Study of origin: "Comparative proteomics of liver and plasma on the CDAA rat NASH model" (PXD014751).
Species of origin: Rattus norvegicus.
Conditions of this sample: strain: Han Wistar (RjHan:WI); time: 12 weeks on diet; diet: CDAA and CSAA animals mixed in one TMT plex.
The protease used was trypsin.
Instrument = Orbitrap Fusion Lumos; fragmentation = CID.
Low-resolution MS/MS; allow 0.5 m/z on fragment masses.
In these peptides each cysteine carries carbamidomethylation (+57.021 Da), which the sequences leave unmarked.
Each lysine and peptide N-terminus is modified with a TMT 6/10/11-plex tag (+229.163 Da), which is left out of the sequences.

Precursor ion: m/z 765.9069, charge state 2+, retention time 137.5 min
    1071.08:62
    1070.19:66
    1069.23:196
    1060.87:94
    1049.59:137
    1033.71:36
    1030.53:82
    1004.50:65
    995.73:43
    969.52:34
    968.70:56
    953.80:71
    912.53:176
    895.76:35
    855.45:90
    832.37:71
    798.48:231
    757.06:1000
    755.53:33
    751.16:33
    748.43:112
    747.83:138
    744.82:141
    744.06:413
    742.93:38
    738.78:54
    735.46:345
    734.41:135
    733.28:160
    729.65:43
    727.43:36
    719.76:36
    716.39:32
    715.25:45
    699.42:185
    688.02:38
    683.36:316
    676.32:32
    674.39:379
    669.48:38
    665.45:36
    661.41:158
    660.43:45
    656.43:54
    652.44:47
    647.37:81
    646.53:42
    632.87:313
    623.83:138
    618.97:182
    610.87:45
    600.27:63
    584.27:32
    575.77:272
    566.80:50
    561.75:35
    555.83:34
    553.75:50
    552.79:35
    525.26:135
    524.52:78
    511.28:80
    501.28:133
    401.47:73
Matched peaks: y6 = 676.32; y7 +G = 733.28; y8 +V = 832.37; y10 +VV = 1030.53; b3 +GVD = 501.28; b4 +V = 600.27; b5 +V = 699.42; b6 +V = 798.48; b7 +G = 855.45; b8 +G = 912.53; b9 +H = 1049.59; b9^2 = 525.26; b10^2 +T = 575.77; b11^2 +N = 632.87; b12^2 +T = 683.36; y7-18 = 715.25; prec-18^2 = 757.06
Best hit: GVDVVVGGHTNTF - 0.99
Modifications: only the fixed ones; Molecular formula: C65[13C]4H108N17[15N]O21; Monoisotopic mass: 1529.8041 Da; Mass error: -3.2 ppm; Explained intensity: 46%; Bonds covered: 10 of 12; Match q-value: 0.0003; Protein match: 5'-nucleotidase (Nt5e, P21588); Protein positions: 237-249; Taxon: Rattus norvegicus; Specificity: one end was not made by the enzyme